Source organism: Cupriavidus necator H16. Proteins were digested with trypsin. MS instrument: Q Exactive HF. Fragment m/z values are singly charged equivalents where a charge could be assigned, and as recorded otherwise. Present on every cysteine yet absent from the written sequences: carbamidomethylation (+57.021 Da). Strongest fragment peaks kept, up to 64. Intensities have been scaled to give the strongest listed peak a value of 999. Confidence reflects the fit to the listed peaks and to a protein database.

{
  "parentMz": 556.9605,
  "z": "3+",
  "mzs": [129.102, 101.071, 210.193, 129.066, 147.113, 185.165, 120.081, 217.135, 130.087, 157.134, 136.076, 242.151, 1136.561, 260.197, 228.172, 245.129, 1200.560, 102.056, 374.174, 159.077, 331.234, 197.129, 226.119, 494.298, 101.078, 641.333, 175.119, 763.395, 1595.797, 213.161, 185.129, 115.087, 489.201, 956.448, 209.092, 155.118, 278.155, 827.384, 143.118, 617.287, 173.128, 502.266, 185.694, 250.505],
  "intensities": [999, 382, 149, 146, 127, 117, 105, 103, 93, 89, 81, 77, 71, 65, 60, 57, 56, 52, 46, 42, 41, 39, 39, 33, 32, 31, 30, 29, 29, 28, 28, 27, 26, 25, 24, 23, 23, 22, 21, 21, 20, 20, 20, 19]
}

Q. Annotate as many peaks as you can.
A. a2 (101.071) | Imm-E (102.056) | Imm-F (120.081) | b2 (129.066) | y1-H2O (129.102) | y1-NH3 (130.087) | Imm-Y (136.076) | y1 (147.113) | b3 (242.151) | y2 (260.197) | y3 (331.234) | int PFE (374.174) | int PFED (489.201) | y4 (494.298) | int KPFE (502.266) | y5 (641.333) | y7-CH4SO (763.395) | y8 (956.448) | y10-CH4SO (1136.561) | y10 (1200.560)

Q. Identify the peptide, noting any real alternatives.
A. GALVKPFEDAM(ox)YALK
Confidence in the match: 99%
Other possibilities: none in contention

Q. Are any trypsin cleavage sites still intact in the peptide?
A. Zero missed sites.

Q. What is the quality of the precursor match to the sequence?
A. From the calculated m/z, 556.9604, an error of +0.2 ppm follows.

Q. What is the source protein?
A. Periplasmic chaperone PpiD (H16_A1499, Q0KBJ0), residues 338 to 352.